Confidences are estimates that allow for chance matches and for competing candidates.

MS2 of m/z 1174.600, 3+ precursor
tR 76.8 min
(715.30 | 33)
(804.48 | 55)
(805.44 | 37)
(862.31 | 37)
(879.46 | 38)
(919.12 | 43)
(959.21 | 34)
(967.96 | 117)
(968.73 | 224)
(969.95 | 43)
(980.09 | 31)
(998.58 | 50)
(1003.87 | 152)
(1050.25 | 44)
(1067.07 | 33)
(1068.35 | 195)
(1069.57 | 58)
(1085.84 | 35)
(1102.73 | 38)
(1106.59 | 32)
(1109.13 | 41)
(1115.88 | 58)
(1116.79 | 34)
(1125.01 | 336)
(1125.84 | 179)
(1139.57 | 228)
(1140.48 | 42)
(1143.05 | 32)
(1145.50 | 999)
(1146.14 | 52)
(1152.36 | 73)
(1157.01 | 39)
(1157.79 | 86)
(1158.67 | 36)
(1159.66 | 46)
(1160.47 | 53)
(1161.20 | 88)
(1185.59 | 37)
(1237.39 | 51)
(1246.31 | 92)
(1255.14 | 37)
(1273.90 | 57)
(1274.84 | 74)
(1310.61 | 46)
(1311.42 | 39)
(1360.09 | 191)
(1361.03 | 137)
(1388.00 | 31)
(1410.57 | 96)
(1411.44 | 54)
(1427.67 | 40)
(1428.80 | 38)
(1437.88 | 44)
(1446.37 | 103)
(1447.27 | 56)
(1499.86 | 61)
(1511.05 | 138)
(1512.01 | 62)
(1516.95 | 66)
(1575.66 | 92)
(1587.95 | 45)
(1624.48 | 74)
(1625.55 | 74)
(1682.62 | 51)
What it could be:
* LN(deam)GGAMRVPTPNVSLVDLVAELNQEVTAEEVNAA: 65%
* other: 35%
Annotation:
b9-H2O 879.46
b19++ 967.96
b10 998.58
b20++ 1003.87
b21++ 1068.35
b22++ 1125.01
y11 1160.47
b26++ 1360.09
b27++ 1410.57
b31++ 1624.48

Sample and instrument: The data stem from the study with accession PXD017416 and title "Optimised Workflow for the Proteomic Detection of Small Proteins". The sample was taken from Bacillus subtilis subsp. subtilis str. 168. The sample: strain: 168 trp+; material: cells (intracellular proteins); extract: Lys-C digest; method: LTQ Orbitrap Elite, CID. The peptide ions were fragmented by CID. The fragment scans are low resolution (about ±0.5 m/z).